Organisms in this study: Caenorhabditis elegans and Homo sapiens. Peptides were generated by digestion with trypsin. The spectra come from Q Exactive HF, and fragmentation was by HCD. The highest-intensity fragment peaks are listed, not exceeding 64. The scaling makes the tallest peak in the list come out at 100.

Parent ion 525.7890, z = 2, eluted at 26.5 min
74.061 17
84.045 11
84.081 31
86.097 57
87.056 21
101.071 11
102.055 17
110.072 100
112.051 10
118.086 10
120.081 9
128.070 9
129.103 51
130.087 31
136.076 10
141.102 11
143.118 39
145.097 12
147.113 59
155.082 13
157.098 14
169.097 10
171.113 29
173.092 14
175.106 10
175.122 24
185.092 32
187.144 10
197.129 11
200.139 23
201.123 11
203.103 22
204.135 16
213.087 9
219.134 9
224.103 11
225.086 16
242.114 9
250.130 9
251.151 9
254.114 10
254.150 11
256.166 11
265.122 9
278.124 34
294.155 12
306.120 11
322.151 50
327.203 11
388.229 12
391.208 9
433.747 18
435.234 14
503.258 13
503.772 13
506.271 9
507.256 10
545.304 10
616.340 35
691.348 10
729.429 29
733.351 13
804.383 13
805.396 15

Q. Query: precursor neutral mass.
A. That works out to 1049.563 Da: (m/z − 1.00728) × 2.

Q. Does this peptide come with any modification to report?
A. Yes. Modification list: an acetaldehyde adduct on the N-terminus.

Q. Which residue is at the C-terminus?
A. K = lysine.

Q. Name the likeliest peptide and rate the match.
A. [+26.0157]-TGHLAANNVK (prob. 0.85)

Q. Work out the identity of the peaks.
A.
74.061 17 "imm(T)"
84.045 11 "?"
84.081 31 "imm(K-NH3)"
86.097 57 "imm(L/I)"
87.056 21 "imm(N)"
101.071 11 "?"
102.055 17 "?"
110.072 100 "imm(H)"
112.051 10 "?"
118.086 10 "?"
120.081 9 "?"
128.070 9 "b1"
129.103 51 "y1-H2O"
130.087 31 "y1-NH3"
136.076 10 "?"
141.102 11 "?"
143.118 39 "?"
145.097 12 "?"
147.113 59 "y1"
155.082 13 "?"
157.098 14 "a2"
169.097 10 "?"
171.113 29 "?"
173.092 14 "?"
175.106 10 "?"
175.122 24 "?"
185.092 32 "b2"
187.144 10 "?"
197.129 11 "?"
200.139 23 "?"
201.123 11 "?"
203.103 22 "?"
204.135 16 "?"
213.087 9 "?"
219.134 9 "?"
224.103 11 "?"
225.086 16 "?"
242.114 9 "?"
250.130 9 "?"
251.151 9 "internal HL"
254.114 10 "?"
254.150 11 "?"
256.166 11 "internal LAA"
265.122 9 "?"
278.124 34 "?"
294.155 12 "a3"
306.120 11 "?"
322.151 50 "b3"
327.203 11 "?"
388.229 12 "?"
391.208 9 "?"
433.747 18 "y8++"
435.234 14 "b4"
503.258 13 "?"
503.772 13 "?"
506.271 9 "b5"
507.256 10 "?"
545.304 10 "y5"
616.340 35 "y6"
691.348 10 "b7"
729.429 29 "y7"
733.351 13 "?"
804.383 13 "?"
805.396 15 "b8"

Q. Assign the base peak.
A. At m/z 110.072: imm(H), corresponding to the immonium ion of histidine.